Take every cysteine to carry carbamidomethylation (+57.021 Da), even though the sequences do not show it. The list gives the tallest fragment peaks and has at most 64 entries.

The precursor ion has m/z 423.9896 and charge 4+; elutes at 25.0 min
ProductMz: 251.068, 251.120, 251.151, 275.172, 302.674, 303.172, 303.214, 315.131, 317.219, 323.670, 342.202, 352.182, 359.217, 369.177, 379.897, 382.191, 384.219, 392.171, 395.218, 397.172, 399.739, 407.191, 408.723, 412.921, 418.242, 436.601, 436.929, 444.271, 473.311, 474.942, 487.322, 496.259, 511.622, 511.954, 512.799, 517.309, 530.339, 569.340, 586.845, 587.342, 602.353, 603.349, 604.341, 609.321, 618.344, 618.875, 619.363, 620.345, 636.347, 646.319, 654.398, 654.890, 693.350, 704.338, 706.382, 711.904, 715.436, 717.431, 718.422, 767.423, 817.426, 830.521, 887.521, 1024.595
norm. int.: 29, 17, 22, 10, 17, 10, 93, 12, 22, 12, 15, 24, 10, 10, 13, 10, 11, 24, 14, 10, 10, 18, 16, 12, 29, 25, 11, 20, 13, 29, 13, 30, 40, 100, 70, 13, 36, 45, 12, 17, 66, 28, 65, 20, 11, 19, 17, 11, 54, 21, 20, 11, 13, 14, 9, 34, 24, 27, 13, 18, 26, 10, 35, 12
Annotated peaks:
* 303.21 = y2 +KR
* 418.24 = y3 +D
* 517.31 = y4 +V
* 604.34 = y5 +S
* 302.67 = y5^2
* 717.43 = y6 +L
* 359.22 = y6^2
* 830.52 = y7 +L
* 887.52 = y8 +G
* 444.27 = y8^2
* 1024.60 = y9 +H
* 512.80 = y9^2
* 342.20 = y9^3
* 569.34 = y10^2 +L
* 379.90 = y10^3
* 618.88 = y11^2 +V
* 412.92 = y11^3
* 654.40 = y12^2 +A
* 436.60 = y12^3
* 711.90 = y13^2 +D
* 474.94 = y13^3
* 767.42 = y14-NH3^2
* 315.13 = AQD internal
Call: AAQDAVLHGLLSVDKR
Confidence in the match: firm, 99%
PTMs: none
Calculated monoisotopic mass: 1691.9319 Da
Error: -1.5 ppm
Source protein: Penicillin-binding protein 1A (MXAN_5911, Q1CZX5)
Position in protein: 322-337
Neutral mass: 1691.929 Da
Looks chimeric with: LHMLNMGGVIGK (3+, m/z 423.90): b2 251.15, y3 317.22, b3 382.19, y5 473.31, b5 609.32

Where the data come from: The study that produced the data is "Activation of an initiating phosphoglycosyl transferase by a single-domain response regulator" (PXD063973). Material from Myxococcus xanthus DK 1622 was analysed. The peptides result from digestion with trypsin. The peptide ions were fragmented by HCD; the mass spectrometer was Orbitrap Exploris 480.